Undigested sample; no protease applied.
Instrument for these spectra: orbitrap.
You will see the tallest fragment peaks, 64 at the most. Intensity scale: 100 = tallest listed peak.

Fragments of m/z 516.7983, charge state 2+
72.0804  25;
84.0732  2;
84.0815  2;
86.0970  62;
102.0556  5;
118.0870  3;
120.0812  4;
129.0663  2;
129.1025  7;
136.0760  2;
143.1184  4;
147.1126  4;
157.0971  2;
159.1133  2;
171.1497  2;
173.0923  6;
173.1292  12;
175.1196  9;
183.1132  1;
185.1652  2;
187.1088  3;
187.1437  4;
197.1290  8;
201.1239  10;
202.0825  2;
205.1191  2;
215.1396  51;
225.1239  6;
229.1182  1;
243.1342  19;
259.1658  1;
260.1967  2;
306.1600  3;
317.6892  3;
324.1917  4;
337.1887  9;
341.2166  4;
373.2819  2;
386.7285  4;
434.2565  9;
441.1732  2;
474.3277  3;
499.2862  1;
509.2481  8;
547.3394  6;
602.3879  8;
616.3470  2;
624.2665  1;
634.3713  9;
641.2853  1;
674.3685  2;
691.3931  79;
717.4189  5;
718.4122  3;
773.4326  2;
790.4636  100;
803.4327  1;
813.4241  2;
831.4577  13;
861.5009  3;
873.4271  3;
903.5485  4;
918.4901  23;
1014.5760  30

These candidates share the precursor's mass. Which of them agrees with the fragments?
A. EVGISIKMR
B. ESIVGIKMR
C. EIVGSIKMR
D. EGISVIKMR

Option C, EIVGSIKMR. Matched b and y ions per candidate: 8 for A, 5 for B, 10 for C and 5 for D.

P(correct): 0.99
What each peak is: 72.08 imm. V, 84.08 imm. K-NH3, 86.10 imm. L/I, 102.06 a1, 129.10 int(VG-CO), 157.10 int(VG), 173.13 int(SI-CO), 175.12 y1, 183.11 int(SI-H2O), 201.12 int(SI), 215.14 a2, 225.12 b2-H2O, 243.13 b2, 306.16 y2, 317.69 y5^2, 324.19 b3-H2O, 386.73 y7-H2O^2, 434.26 y3, 547.34 y4, 634.37 y5, 674.37 y6-NH3, 691.39 y6, 773.43 y7-NH3, 790.46 y7, 903.55 y8